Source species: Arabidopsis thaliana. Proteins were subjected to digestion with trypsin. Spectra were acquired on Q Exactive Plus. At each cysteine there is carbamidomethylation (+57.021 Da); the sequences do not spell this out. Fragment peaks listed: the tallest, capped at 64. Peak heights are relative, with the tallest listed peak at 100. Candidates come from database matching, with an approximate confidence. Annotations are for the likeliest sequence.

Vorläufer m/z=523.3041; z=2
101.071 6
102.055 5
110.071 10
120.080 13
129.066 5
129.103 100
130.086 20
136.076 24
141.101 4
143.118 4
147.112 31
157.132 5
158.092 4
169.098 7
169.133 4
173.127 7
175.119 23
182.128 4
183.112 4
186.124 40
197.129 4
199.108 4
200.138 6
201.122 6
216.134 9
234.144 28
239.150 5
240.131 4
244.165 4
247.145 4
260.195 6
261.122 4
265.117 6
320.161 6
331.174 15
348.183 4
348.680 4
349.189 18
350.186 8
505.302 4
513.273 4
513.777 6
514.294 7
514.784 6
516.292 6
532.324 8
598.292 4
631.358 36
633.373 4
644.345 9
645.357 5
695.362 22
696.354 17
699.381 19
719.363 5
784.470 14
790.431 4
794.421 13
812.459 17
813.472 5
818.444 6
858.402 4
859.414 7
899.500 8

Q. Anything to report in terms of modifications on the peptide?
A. No, there is none to report.

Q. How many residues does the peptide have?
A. 10 amino acid residues.

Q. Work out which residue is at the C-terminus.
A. K, lysine.

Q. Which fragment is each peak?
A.
147.11,y1 +K
234.14,y2 +S
505.30,y5 +TGL
790.43,y8 +DGL
699.38,b7
350.19,b7++
812.46,b8 +L
899.50,b9 +S
129.10,y1-H2O
130.09,y1-NH3
216.13,y2-H2O
239.15,b2-NH3
784.47,a8
514.29,prec-H2O++
514.78,prec-NH3++

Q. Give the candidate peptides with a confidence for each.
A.
1. VRDGLTGLSK (0.99)